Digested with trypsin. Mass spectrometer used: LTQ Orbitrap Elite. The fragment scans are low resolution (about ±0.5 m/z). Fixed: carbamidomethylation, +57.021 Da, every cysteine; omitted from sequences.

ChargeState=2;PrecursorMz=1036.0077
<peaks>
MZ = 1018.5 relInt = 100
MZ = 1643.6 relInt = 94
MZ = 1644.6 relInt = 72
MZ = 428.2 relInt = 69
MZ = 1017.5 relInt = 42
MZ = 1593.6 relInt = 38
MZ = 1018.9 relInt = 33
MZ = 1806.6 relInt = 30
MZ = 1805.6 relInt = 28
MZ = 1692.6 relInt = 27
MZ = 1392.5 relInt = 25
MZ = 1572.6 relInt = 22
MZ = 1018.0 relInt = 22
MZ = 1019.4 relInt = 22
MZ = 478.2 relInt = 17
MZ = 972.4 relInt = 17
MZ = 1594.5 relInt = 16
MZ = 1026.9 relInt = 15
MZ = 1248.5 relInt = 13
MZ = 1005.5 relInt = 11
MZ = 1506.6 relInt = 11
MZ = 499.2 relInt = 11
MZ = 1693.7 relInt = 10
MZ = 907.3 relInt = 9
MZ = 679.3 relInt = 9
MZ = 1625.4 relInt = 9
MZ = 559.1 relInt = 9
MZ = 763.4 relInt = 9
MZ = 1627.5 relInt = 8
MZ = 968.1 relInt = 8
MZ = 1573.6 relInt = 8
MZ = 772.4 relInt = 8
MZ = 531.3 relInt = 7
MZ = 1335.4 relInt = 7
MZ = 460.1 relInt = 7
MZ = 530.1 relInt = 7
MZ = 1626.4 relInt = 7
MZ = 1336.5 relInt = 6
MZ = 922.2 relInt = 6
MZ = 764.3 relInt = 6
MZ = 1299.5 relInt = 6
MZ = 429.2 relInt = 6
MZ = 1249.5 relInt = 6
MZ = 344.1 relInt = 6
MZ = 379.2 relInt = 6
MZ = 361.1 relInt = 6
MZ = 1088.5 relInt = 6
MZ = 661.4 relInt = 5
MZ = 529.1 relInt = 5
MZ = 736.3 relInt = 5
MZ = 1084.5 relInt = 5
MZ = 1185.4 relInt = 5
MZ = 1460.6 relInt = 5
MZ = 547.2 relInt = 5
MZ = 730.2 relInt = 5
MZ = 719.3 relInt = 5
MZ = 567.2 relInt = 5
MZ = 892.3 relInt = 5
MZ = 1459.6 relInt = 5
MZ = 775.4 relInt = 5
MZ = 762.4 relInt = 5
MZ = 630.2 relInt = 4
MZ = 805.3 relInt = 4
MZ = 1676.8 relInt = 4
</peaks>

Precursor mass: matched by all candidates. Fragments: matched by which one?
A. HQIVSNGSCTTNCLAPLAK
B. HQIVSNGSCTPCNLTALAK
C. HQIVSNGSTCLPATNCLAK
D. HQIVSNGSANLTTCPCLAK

Option A, HQIVSNGSCTTNCLAPLAK. b and y ions matched: 22 for A, 14 for B, 12 for C and 11 for D.

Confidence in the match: 0.99
What each peak is:
428.2  y4+
499.2  y5+
772.4  y7+
1088.5  y10+
1248.5  y11+
1335.4  y12+
1392.5  y13+
1506.6  y14+
1593.6  y15+
1692.6  y16+
1805.6  y17+
379.2  b3+
478.2  b4+
679.3  b6+
736.3  b7+
1084.5  b10+
1185.4  b11+
1299.5  b12+
1459.6  b13+
730.2  b13++
1572.6  b14+
1643.6  b15+
361.1  b3-H2O+
460.1  b4-H2O+
547.2  b5-H2O+
719.3  b7-NH3+
805.3  b8-H2O+
1026.9  p-H2O++
429.2  y4+ 13C
1249.5  y11+ 13C
1336.5  y12+ 13C
1460.6  b13+ 13C
1573.6  b14+ 13C
1594.5  y15+ 13C
1644.6  b15+ 13C
1693.7  y16+ 13C
1806.6  y17+ 13C